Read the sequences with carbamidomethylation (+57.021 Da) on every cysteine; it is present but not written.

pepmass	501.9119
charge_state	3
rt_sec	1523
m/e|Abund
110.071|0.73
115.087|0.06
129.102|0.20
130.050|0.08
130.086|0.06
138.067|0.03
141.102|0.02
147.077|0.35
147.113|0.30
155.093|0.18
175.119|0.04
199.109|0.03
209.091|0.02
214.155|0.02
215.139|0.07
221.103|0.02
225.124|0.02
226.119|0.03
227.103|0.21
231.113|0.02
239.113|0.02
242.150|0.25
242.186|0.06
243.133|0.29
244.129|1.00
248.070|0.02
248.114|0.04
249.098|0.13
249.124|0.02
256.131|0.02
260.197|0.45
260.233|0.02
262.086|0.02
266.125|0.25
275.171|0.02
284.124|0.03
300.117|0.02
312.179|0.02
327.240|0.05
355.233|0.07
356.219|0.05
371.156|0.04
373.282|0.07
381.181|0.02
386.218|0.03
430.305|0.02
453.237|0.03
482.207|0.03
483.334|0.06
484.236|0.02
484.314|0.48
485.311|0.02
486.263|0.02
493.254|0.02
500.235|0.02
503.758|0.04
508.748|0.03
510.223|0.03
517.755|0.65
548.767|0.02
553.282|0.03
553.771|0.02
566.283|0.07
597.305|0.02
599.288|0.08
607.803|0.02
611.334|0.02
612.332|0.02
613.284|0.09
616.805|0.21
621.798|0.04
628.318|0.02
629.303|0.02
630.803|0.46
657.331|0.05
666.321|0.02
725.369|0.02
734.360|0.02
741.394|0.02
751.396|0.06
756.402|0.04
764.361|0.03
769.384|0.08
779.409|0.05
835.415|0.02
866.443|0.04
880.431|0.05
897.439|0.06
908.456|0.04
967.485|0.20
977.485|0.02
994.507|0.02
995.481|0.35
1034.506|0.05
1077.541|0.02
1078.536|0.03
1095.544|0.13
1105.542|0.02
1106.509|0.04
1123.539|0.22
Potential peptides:
  HQSELRPGEPEPQ	firm, 99%
Mods: none | Calculated mass: 1502.7114 Da | Intensity explained: 48% | Backbone bonds with an ion: 7 of 12 | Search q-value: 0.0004 | From protein: Acyl-coenzyme A oxidase (acox1, F1R071) | Location: 308-320 | Organism: Danio rerio | Specificity: one end was not made by the enzyme | Order not shown by the fragments: H1-Q2, S3-E4, L5-G8
Explained peaks:
110.071 H immonium
130.050 y1-NH3
147.077 y1
215.139 int(EL-CO)
225.124 int(EL-H2O)
226.119 y2-H2O
227.103 y2-NH3
243.133 int(EL)
244.129 y2
248.114 b2-H2O
249.098 b2-NH3
266.125 b2
284.124 int(PGE)
381.181 int(PGEP)
453.237 b8^2
482.207 b4
508.748 b9-H2O^2
510.223 int(PGEPE)
517.755 b9^2
566.283 b10^2
621.798 b11-H2O^2
630.803 b11^2
734.360 b6-NH3
1034.506 b9

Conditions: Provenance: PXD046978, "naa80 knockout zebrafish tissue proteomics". The sample is from Danio rerio. The sample: material: gut; genotype: wild type. Proteins were cut into peptides with trypsin. Fragment spectra were generated by HCD and measured on Orbitrap Exploris 480.